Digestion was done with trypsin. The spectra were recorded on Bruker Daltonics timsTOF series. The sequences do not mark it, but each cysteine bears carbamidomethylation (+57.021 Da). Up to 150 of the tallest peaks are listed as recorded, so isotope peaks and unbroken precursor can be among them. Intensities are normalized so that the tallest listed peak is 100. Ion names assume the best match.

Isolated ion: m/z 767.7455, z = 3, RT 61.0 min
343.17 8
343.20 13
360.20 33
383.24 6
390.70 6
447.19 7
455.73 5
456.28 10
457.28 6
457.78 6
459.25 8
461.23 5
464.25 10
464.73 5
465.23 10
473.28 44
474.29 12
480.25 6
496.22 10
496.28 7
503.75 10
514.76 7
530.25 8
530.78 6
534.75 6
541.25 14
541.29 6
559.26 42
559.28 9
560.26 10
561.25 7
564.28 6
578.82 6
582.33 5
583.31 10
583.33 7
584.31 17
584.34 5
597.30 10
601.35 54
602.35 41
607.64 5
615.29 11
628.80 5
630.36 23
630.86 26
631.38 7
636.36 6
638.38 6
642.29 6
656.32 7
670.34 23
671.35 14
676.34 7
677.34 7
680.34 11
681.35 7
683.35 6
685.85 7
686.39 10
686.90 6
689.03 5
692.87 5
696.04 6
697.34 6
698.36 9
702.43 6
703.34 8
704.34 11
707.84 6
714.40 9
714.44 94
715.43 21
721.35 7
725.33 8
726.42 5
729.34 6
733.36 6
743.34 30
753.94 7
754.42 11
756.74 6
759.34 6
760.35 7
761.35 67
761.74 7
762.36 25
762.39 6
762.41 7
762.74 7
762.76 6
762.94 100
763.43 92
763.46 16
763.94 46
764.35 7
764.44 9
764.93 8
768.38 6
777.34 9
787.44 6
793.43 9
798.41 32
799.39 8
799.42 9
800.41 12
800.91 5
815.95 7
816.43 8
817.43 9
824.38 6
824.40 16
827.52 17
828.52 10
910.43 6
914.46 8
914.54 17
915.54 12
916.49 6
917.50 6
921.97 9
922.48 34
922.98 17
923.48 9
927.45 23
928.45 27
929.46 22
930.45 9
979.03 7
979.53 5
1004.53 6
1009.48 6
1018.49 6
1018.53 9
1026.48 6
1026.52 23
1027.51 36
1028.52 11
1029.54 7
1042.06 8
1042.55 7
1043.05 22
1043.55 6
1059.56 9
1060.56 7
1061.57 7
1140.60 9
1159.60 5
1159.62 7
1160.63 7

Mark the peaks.
360.20 (y3+ +GQR) | 473.28 (y4+ +I) | 601.35 (y5+ +Q) | 714.44 (y6+ +L) | 827.52 (y7+ +L) | 914.54 (y8+ +S) | 457.78 (y8++) | 630.36 (y11++ +PTF) | 714.40 (y13++ +PA) | 762.94 (y14++ +P) | 447.19 (b4+) | 777.34 (b7+ +TTQ) | 343.17 (y3-NH3+) | 584.31 (y5-NH3+) | 753.94 (y14-H2O++) | 754.42 (y14-NH3++) | 759.34 (b7-H2O+) | 761.74 (precursor-H2O+++) | 464.25 (internal-PPAPT) | 474.29 (y4+ isotope) | 602.35 (y5+ isotope) | 630.86 (y11++ isotope) | 763.43 (y14++ isotope) | 763.94 (y14++ 2nd isotope) | 764.44 (y14++ 3rd isotope) | 828.52 (y7+ isotope) | 915.54 (y8+ isotope)

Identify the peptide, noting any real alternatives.
TTPM(ox)TTQPPAPTFSLLQIGQR
P(correct): 0.85

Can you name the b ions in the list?
b4 and b7.

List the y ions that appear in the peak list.
y3, y4, y5, y6, y7, y8, y11, y13 and y14.

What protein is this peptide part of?
Calcium-activated chloride channel regulator 1 (CLCA1, Q9TUB5, Sus scrofa), residues 285 to 305 (not unique: other genes encoding it, 28).